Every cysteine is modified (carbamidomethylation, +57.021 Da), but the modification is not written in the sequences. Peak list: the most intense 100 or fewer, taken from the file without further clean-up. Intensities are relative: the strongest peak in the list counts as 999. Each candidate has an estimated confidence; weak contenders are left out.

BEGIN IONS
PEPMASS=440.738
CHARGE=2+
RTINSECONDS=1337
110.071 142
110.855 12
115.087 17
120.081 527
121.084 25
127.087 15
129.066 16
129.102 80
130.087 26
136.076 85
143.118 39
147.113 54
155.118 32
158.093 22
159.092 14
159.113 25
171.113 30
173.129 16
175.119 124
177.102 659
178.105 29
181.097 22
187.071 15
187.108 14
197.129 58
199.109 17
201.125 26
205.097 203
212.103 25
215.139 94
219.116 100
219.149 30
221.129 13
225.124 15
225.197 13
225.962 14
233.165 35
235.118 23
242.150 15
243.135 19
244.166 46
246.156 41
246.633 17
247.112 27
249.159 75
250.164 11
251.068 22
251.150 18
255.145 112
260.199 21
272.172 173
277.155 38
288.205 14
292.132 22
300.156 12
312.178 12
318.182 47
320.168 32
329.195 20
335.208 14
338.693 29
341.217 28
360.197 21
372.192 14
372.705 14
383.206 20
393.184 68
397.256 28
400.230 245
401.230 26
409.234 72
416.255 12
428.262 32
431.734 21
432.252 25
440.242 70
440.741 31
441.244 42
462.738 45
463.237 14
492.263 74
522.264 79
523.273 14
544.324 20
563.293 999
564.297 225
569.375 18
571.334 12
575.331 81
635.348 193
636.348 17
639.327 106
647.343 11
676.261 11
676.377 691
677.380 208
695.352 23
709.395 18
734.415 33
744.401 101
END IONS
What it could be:
* GFIYQPR - confident, 99%
Modifications: none; Elemental formula: C42H61N11O10; Calculated mass: 879.4603 Da; Share of listed intensity explained: 63%; Backbone bonds with an ion: 5 of 6; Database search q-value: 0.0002; Protein match: Insulin (LOC118301540, A0A2U9B879); Precursor neutral mass: 879.461 Da; Residues the ladder does not order: G1-F2
Fragment assignments: 563.29 y_4; 676.38 y_5; 177.10 a_2; 120.08 immonium F; 400.23 y_3; 564.30 y_4 isotope; 677.38 y_5 isotope; 205.10 b_2; 272.17 y_2; 175.12 y_1; 255.15 y_2-NH3; 136.08 immonium Y; 249.16 int. IY-CO; 318.18 b_3; 277.16 int. IY; 338.69 y_5 2+; 178.11 a_2 isotope; 401.23 y_3 isotope; 121.08 immonium F isotope; 292.13 int. YQ; 158.09 y_1-NH3; 431.73 precursor-H2O 2+; 383.21 y_3-NH3; 250.16 int. IY-CO isotope

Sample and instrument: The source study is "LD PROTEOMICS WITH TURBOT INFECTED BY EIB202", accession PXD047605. Sampled organism(s): Scophthalmus maximus. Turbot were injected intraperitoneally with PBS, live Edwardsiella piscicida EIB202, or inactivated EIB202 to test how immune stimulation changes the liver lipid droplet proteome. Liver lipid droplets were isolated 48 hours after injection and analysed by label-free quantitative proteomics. Protein cleavage by trypsin. MS/MS on Q Exactive HF, fragmentation by HCD.